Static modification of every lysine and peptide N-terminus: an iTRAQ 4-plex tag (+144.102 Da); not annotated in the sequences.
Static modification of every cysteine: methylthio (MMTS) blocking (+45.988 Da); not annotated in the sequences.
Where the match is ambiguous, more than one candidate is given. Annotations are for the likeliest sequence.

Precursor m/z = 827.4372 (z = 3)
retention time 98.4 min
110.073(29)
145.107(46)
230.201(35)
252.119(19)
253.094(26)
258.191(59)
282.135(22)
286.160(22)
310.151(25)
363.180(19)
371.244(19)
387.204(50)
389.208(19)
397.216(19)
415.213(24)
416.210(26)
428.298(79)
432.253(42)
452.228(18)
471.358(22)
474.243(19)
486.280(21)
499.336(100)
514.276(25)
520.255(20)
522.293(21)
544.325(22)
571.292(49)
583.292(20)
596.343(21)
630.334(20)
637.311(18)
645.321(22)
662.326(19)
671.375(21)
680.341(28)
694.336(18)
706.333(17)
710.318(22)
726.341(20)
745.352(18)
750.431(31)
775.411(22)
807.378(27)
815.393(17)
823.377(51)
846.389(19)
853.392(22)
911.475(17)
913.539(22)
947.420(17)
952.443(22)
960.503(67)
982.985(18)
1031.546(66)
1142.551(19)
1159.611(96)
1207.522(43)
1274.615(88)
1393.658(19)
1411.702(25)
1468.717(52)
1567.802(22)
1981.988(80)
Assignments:
y4	432.253
y9	960.503
y10	1031.546
y11	1159.611
y12	1274.615
y13	1411.702
y14	1468.717
y15	1567.802
y19	1981.988
b1	258.191
b3	428.298
b4	499.336
b8	913.539
y6-NH3	645.321
y11-H2O^2	571.292
y13-H2O	1393.658
y14-NH3^2	726.341
y19-NH3^2	982.985
a1	230.201
internal-HD	253.094
Imm-H	110.073
ID: LIGAPPGYVGHDQAGQLTEAVSR, near certain, 99%
Mods: only the fixed ones
Theoretical neutral mass: 2479.2941 Da
Matched intensity: 50%
Protein match: ATP-dependent Clp protease ATP-binding subunit ClpA (clpA, A0A179BIN7)
Precursor neutral mass: 2479.290 Da
Residues whose order the peaks leave open: I2-G3, P5-Y8, G15-E19, A20-R23

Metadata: The sample originates from Acidithiobacillus ferrooxidans ATCC 53993. Conditions of this sample: strain: ATCC 53993; material: cells; itraq mix: control (114), adapted to 100 mM CdSO4 (115), 60 min shock in 75 mM CdSO4 (116). The digestion used trypsin. MS instrument: TripleTOF 5600.